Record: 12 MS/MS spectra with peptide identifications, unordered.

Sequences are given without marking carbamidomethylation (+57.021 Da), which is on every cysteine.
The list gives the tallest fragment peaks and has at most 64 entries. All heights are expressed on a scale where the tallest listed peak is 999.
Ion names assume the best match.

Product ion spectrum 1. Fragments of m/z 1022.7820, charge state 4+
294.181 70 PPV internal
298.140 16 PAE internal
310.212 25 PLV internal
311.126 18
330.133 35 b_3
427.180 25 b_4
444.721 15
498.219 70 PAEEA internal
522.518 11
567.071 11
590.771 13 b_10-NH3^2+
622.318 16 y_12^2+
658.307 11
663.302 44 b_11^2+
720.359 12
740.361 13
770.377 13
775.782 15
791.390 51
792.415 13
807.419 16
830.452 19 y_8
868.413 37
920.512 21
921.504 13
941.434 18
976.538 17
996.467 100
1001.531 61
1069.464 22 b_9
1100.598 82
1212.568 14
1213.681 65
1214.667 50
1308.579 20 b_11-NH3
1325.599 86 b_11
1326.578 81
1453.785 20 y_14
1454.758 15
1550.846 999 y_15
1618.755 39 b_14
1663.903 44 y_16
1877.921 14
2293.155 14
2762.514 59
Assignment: (+42.01)-ADTPEKQQEQQPPVPAEEAPLVLPPINEAVAAIIDEAK
How sure: high, 90%
Runners-up: none
Mods: acetylation on the N-terminus
Protein's organism: Verticillium dahliae

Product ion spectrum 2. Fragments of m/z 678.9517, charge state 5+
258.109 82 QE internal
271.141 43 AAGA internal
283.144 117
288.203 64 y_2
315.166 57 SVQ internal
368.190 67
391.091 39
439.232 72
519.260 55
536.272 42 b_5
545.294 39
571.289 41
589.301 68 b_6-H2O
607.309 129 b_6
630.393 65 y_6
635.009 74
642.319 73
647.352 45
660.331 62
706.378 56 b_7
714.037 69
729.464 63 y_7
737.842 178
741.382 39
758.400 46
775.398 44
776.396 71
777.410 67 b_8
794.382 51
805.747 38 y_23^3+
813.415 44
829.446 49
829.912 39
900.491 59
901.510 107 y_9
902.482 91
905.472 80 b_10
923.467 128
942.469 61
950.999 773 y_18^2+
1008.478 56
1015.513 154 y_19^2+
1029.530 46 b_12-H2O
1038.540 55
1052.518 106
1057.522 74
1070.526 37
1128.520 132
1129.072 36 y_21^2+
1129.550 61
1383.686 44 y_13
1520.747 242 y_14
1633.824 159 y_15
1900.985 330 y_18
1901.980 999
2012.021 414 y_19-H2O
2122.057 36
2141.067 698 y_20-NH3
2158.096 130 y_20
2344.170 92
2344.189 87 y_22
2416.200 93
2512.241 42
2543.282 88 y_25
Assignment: AVYTTAVAAGAASVQEPGLLHDETHGDVATAVIR
How sure: very high, 99%
Runners-up: none
Mods: none

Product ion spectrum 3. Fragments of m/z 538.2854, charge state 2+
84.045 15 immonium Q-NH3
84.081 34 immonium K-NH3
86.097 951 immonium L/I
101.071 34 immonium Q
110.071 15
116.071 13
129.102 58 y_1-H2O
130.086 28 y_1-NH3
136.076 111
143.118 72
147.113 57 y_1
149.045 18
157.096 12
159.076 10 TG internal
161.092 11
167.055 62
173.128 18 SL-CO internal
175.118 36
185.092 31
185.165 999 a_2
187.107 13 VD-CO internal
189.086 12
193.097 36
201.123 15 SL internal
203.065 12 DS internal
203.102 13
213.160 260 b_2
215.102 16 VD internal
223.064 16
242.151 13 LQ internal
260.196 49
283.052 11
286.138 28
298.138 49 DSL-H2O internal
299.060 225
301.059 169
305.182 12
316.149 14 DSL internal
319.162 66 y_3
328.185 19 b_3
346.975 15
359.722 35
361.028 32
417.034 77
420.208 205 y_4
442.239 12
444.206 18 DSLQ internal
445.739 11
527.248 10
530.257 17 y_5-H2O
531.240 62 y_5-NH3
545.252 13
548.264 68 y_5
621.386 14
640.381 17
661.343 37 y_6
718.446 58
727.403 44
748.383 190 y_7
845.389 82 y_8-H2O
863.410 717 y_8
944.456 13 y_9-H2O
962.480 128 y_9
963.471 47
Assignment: IVDSLQTGDK
How sure: very high, 99%
Runners-up: none
Mods: none
Protein's organism: Verticillium dahliae

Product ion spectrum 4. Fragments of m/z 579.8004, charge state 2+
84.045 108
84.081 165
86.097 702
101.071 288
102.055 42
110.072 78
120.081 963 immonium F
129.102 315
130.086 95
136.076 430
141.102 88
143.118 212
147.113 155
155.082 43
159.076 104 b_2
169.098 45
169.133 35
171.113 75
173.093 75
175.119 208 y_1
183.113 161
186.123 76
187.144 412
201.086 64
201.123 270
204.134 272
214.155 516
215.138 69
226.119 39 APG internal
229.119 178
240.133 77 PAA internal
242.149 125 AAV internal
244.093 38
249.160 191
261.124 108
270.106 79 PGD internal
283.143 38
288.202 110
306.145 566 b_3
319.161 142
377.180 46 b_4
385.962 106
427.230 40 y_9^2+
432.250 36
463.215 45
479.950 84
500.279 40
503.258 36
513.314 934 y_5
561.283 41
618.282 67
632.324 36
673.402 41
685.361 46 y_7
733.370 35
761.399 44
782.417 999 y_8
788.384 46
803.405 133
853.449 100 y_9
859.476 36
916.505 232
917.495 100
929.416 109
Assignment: TGFAPGDPAAVR
How sure: high, 95%
Runners-up: none
Mods: none

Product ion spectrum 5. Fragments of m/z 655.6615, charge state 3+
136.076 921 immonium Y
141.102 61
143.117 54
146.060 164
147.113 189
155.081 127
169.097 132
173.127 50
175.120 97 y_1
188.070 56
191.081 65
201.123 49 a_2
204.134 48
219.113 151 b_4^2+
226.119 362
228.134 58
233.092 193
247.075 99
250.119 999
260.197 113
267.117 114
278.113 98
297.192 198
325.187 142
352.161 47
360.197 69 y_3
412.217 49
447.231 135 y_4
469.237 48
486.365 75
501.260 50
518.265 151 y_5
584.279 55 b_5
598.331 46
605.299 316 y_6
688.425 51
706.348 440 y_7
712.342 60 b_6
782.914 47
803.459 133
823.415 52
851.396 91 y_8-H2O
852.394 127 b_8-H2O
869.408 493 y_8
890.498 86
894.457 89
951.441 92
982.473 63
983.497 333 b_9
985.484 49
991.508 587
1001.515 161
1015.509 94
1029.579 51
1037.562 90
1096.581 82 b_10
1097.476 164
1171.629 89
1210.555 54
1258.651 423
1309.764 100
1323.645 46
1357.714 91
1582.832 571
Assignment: LDAHFQSALLYTSASGQR
How sure: high, 90%
Runners-up: none
Mods: none

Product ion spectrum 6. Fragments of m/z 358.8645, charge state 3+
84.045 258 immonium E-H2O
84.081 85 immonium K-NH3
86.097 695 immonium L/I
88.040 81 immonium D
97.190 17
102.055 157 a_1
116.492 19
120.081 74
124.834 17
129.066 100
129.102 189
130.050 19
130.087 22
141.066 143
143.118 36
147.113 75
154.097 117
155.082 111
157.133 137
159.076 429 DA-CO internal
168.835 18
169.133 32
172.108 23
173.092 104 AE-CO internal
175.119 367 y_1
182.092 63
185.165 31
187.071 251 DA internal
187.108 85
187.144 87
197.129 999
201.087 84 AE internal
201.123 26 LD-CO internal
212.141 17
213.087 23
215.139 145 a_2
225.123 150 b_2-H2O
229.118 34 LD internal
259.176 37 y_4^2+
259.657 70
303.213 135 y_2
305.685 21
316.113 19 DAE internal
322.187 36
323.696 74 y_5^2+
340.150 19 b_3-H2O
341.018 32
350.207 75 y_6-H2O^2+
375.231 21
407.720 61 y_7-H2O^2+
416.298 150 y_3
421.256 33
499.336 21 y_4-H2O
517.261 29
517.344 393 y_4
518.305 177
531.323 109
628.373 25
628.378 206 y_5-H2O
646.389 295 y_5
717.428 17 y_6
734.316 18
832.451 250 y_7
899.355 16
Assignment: ELDAETLKR
How sure: very high, 99%
Runners-up: none
Mods: none

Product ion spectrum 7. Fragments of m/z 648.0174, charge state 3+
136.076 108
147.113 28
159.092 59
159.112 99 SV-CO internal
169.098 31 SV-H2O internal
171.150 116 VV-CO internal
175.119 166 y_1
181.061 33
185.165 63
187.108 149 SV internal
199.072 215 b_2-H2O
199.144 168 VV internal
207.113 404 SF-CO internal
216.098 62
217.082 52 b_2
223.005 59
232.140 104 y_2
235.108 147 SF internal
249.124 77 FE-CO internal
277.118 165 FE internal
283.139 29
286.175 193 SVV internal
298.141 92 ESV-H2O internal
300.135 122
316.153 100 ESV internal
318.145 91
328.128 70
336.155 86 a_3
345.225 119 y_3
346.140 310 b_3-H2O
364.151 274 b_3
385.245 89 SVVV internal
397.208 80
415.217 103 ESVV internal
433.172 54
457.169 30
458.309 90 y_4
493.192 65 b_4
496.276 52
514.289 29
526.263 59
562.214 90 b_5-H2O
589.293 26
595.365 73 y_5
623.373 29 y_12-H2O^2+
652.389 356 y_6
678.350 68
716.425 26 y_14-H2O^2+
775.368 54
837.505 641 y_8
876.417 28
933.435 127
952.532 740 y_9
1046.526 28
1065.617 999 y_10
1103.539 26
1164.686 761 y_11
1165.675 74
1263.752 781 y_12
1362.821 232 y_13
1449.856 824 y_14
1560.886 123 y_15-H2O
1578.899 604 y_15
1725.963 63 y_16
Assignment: (+42.01)-SSFESVVVIDGKGHLLGR
How sure: very high, 99%
Runners-up: none
Mods: acetylation on the N-terminus
Protein's organism: Verticillium dahliae

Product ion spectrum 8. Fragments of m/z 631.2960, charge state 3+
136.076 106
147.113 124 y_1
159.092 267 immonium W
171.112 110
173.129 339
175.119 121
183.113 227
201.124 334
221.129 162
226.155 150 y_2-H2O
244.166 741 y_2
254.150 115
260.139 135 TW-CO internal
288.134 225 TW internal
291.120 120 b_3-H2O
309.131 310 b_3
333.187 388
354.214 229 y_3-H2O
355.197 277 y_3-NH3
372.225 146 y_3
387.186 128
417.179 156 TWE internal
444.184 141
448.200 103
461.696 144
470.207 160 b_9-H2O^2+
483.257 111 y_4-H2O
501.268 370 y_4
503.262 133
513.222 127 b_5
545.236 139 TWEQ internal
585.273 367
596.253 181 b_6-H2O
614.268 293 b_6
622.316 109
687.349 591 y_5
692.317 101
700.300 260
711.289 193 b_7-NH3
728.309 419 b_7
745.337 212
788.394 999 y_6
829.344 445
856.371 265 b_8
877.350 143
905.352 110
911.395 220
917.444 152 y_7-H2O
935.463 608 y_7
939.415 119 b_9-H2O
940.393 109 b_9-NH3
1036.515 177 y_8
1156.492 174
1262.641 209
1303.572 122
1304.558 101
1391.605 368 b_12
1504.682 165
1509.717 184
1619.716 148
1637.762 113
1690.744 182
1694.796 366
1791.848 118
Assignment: NGHFGTNQTFTWEQPK
How sure: very high, 99%
Runners-up: none
Mods: none

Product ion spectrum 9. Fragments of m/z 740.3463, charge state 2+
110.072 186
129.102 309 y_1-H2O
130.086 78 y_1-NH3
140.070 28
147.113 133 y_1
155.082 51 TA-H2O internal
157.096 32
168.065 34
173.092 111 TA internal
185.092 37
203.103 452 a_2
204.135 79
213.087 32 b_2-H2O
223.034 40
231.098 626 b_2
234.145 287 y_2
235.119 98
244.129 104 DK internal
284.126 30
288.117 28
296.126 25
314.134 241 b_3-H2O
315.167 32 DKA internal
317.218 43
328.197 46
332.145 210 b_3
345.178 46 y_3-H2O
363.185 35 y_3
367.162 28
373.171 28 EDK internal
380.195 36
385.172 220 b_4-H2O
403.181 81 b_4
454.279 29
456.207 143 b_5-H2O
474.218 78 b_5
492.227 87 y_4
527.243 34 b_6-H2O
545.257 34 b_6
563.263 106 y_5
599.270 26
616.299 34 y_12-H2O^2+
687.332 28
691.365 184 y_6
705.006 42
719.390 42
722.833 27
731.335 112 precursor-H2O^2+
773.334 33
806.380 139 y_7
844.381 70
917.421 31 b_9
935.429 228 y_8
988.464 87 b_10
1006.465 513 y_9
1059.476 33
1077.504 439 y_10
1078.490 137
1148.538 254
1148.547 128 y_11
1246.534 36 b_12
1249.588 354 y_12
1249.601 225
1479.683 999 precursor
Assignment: TETAAAEDKAEESK
How sure: very high, 99%
Runners-up: none
Mods: none

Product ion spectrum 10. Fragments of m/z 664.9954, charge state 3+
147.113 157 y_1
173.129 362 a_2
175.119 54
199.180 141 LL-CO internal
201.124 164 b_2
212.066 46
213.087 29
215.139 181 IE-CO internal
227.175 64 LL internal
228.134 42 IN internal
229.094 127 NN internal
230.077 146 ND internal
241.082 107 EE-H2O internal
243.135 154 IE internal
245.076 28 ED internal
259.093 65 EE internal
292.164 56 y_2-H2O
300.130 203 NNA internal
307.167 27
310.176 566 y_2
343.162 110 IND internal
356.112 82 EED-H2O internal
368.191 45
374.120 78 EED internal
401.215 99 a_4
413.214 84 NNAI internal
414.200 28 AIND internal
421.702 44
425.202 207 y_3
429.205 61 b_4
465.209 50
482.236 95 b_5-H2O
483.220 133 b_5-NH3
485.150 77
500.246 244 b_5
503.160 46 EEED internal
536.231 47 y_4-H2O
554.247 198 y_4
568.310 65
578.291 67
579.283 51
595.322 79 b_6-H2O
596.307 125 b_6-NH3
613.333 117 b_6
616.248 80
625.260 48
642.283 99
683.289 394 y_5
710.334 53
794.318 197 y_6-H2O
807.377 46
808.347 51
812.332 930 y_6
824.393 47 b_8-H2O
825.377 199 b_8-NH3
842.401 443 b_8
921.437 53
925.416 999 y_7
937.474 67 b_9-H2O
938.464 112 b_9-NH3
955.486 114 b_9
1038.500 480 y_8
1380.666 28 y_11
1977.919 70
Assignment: TVNNAINDLLIEEEDYK
How sure: very high, 99%
Runners-up: none
Mods: none
Protein's organism: Verticillium dahliae

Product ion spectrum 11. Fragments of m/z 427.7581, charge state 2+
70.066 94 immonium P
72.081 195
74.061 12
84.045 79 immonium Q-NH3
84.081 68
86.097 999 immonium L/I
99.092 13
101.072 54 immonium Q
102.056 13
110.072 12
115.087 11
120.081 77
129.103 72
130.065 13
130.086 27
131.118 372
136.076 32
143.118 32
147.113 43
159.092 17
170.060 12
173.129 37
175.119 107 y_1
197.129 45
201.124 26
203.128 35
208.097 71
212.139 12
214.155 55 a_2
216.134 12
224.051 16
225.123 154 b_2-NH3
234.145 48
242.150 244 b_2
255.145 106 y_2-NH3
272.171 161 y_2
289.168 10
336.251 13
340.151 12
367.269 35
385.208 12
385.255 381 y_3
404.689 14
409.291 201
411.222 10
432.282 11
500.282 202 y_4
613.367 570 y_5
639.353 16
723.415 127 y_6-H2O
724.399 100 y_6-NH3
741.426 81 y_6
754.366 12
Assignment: LQLDLPR
How sure: very high, 99%
Runners-up: none
Mods: none

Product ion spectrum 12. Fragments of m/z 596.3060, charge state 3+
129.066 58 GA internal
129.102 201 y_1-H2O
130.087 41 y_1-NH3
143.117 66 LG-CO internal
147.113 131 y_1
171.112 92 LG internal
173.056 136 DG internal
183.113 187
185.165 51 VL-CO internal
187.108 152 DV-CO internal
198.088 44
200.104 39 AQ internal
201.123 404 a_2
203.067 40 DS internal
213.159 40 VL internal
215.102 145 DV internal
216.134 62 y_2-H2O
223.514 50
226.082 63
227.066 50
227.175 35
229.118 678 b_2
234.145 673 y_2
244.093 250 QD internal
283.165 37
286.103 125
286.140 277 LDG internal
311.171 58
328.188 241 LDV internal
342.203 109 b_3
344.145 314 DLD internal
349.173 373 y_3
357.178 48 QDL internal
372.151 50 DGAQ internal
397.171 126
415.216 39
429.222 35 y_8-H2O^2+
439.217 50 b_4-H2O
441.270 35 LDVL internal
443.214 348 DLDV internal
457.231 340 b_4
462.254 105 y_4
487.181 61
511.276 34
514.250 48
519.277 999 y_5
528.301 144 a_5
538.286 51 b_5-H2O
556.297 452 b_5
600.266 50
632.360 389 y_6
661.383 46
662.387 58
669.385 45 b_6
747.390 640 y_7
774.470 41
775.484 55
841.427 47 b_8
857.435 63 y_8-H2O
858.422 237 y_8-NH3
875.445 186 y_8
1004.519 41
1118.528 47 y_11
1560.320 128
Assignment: LDLDVLDGAQDLGLDSK
How sure: very high, 99%
Runners-up: none
Mods: none

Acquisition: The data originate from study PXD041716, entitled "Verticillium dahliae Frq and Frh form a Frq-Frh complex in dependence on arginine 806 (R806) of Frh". Source organism: Verticillium dahliae JR2. Digestion was done with trypsin. Spectrometer: Q Exactive HF. The software merged each recognised isotope cluster into one peak at charge 1.